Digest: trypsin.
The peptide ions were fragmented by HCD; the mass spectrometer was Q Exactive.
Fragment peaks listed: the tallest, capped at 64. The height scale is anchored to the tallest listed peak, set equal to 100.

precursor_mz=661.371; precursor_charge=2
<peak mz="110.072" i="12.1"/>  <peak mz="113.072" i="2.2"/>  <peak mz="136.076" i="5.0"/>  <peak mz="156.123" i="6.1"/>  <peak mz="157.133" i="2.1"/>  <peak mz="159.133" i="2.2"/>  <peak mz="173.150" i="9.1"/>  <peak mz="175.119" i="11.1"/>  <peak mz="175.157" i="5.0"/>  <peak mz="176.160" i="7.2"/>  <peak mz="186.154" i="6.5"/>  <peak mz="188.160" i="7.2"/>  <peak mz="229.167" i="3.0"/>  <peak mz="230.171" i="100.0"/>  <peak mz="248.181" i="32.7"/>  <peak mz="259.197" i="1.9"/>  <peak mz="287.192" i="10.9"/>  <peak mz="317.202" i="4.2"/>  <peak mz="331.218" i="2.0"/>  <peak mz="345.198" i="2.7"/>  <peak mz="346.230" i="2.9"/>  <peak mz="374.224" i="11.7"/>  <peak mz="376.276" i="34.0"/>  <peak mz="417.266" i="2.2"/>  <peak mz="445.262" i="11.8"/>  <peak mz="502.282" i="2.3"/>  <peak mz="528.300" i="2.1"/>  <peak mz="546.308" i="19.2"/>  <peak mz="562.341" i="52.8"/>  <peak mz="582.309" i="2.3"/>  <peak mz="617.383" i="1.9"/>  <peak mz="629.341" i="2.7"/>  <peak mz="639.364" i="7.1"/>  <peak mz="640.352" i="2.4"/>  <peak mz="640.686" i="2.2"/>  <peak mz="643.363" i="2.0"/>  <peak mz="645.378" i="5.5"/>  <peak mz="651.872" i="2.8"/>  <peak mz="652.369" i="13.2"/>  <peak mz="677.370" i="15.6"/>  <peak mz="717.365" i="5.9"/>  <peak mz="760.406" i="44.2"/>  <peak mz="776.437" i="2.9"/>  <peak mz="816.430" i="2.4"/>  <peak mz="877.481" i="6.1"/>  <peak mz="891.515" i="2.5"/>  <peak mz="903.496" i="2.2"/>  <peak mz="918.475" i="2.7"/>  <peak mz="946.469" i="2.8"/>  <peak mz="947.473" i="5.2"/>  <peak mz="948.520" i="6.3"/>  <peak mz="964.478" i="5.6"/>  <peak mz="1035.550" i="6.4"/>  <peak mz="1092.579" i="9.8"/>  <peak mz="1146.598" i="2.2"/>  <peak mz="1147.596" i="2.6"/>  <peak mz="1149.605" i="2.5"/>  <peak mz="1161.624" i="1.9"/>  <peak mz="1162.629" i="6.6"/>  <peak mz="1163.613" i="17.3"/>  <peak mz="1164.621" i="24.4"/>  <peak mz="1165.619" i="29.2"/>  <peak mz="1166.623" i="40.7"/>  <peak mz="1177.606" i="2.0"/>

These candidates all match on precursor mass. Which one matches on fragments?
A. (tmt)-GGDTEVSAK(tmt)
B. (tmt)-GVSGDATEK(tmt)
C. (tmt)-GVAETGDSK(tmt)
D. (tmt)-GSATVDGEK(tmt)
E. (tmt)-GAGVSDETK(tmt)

D ((tmt)-GSATVDGEK(tmt)). The matched b and y ions number 4 for A, 4 for B, 4 for C, 14 for D and 4 for E.

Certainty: high
Interpreted peaks:
* 230.171 = tag ion
* 259.197 = a1
* 287.192 = b1
* 346.230 = a2
* 374.224 = b2
* 376.276 = y1
* 417.266 = a3
* 445.262 = b3
* 528.300 = b4-H2O
* 546.308 = b4
* 562.341 = y3
* 617.383 = a5
* 645.378 = b5
* 652.369 = parent-H2O 2+
* 677.370 = y4
* 760.406 = b6
* 776.437 = y5
* 877.481 = y6
* 918.475 = a8
* 946.469 = b8
* 948.520 = y7
* 1035.550 = y8